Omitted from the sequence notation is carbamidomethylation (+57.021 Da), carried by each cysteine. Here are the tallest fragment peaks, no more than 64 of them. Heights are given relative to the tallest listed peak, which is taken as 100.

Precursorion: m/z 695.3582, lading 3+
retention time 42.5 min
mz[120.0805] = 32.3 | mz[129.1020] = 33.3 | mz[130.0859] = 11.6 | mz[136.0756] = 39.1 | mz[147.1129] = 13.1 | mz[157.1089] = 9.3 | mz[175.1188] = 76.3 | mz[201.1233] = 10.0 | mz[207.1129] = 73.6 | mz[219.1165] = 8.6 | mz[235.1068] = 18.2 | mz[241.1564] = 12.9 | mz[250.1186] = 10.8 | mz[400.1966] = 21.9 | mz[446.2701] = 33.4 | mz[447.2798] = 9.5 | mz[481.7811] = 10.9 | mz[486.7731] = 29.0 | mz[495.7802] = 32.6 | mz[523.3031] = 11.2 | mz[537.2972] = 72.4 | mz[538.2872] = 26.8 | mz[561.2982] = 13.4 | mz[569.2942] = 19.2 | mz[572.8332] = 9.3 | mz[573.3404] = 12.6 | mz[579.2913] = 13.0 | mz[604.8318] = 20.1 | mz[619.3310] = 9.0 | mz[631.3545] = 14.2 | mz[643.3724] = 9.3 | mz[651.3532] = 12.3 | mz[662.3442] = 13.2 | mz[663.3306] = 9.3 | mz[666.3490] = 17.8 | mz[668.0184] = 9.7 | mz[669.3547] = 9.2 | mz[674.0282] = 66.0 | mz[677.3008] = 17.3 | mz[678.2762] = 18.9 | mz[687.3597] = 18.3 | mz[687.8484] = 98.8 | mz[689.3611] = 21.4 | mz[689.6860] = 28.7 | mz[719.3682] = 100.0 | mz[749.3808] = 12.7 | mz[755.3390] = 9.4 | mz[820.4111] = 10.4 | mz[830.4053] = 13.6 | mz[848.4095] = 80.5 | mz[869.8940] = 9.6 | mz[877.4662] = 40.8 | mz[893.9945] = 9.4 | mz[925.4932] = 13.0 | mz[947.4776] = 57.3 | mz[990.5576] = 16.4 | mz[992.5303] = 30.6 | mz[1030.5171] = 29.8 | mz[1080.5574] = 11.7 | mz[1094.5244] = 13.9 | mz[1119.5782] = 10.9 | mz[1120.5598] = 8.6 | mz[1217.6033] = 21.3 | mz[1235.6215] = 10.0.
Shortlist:
1. SFFRPNKLM[Oxidation]VEGTDATVR - very strong
Precursor mass error: +0.3 ppm | Explained intensity: 57% | Bonds covered: 12 of 17
Explained peaks:
719.37	y7
848.41	y8
175.12	y1
207.11	a2
674.03	precursor-CH4SO+++
947.48	y9
877.47	b7
446.27	y4
495.78	b8++
120.08	immonium F
1030.52	y10-CH4SO
486.77	b8-H2O++
689.69	precursor-NH3+++
689.36	precursor-H2O+++
569.29	b9++
235.11	b2
666.35	y17+++
990.56	b8
1094.52	y10
830.41	y8-H2O
561.30	y5
662.34	y6
925.49	y16++
749.38	b6
1119.58	b9-H2O
201.12	int. TV
157.11	y1-H2O
1120.56	b9-NH3

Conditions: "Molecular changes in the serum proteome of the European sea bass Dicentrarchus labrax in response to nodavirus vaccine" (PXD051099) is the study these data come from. Taxonomy: Dicentrarchus labrax. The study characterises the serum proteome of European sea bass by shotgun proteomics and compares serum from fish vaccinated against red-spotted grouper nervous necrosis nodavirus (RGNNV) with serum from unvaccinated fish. The sample: material: blood serum. Cleaved with trypsin. The spectra were recorded on Orbitrap Exploris 480.